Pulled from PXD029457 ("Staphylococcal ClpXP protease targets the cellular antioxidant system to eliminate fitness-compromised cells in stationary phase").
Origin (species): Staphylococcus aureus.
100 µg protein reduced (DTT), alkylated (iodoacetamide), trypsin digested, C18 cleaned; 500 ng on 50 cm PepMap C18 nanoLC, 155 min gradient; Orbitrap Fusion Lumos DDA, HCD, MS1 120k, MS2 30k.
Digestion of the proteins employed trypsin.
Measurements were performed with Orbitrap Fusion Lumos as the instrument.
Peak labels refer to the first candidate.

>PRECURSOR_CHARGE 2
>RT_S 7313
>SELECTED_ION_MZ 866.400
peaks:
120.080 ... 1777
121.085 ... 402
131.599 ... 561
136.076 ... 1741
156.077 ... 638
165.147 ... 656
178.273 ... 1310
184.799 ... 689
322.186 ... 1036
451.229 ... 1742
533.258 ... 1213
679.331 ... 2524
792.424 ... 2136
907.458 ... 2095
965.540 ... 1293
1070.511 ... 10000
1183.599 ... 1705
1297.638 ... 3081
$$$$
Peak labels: imm(F) at 120.080, imm(F) M+1 at 121.085, imm(Y) at 136.076, y2 at 322.186, y3 at 451.229, y5 at 679.331, y6 at 792.424, y7 at 907.458, y8 at 1070.511, y9 at 1183.599, y10 at 1297.638
Proposed peptides:
1. GETM[Oxidation]NLYDIIDEFR (99%)
PTMs: oxidation on M4
Formula: C75H114N18O27S
Matched intensity: 82%
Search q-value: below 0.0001
From protein: Probable DNA-directed RNA polymerase subunit delta (rpoE, P66714)
Taxon: Staphylococcus aureus
Observed mass: 1730.785 Da
Order not shown by the fragments: G1-M4, I10-D11, F13-R14